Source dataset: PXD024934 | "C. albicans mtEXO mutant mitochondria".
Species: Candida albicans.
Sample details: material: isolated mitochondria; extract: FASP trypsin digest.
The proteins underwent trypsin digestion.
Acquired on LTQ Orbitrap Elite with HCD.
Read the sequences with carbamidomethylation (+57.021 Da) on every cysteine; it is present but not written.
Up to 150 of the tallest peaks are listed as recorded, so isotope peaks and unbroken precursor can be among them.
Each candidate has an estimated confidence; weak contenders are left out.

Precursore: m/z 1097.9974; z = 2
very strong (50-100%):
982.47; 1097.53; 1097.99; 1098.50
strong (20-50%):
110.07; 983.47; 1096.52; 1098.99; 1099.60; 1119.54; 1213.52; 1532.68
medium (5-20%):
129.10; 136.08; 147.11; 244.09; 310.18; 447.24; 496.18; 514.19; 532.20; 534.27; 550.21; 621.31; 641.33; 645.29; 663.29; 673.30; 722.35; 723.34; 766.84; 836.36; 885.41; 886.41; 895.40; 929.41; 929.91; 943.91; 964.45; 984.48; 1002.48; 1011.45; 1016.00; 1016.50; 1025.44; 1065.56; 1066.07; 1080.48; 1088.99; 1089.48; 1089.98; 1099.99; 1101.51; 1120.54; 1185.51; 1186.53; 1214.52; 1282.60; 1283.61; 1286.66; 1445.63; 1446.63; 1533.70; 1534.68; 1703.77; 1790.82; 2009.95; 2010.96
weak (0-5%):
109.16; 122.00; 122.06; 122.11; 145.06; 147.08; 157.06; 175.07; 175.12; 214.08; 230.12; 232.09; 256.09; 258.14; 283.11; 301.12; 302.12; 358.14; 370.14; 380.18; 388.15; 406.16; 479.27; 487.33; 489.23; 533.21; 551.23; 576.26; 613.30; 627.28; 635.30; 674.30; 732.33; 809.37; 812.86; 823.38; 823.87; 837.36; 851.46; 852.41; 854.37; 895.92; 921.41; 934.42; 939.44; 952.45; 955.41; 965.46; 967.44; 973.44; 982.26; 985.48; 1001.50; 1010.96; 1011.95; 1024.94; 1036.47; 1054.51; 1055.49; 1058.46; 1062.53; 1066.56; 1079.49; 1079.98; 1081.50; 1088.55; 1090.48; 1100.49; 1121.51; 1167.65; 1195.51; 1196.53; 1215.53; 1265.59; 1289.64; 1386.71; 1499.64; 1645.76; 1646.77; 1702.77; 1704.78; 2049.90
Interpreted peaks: y1 (147.11), y2 (310.18), y3 (447.24), y4 (534.27), y5 (621.31), y6 (722.35), y7 (885.41), y8 (982.47), y9 (1119.54), y10 (1282.60), y11 (1445.63), y11++ (723.34), y12 (1532.68), y12++ (766.84), y13 (1645.76), y13++ (823.38), y14 (1702.77), y15++ (895.40), y17++ (967.44), y18++ (1010.96), b2 (175.07), b5 (406.16), b7 (550.21), b8 (663.29), b12 (1213.52), b19++ (1024.94), y1-H2O (129.10), y8-H2O (964.45), y9-H2O (1101.51), y16-H2O++ (929.91), b2-H2O (157.06), b3-H2O (244.09), b4-H2O (301.12), b5-H2O (388.15), b7-H2O (532.20), b8-H2O (645.29), b9-H2O (732.33), b11-H2O (1058.46), b12-H2O (1195.51), a2 (147.08), a8 (635.30), a12 (1185.51), precursor-H2O++ (1088.99), precursor++ (1097.99), int. SG (145.06), int. SSG-H2O (214.08), int. SSG (232.09), int. SGI (258.14), int. SYYH (551.23), int. PYTSSH (673.30), immonium H (110.07), immonium Y (136.08), b7-H2O isotope (533.21), int. PYTSSH isotope (674.30), y7 isotope (886.41), y8 isotope (983.47), y8 2nd isotope (984.48), y8 3rd isotope (985.48), y18++ isotope (1011.45), y18++ 2nd isotope (1011.95), precursor-H2O++ isotope (1089.48), precursor-H2O++ 2nd isotope (1089.98), precursor-H2O++ 3rd isotope (1090.48), precursor++ isotope (1098.50), y9 isotope (1120.54), b12 isotope (1214.52), b12 2nd isotope (1215.53), y11 isotope (1446.63), y13 isotope (1646.77), y14 isotope (1703.77), y14 2nd isotope (1704.78)
Call: SSSGSSGISYYHPYTSSHYK (very strong)
Mods: none
Formula: C97H135N25O34
Intensity explained: 58%
Cleavages seen: 17 of 19
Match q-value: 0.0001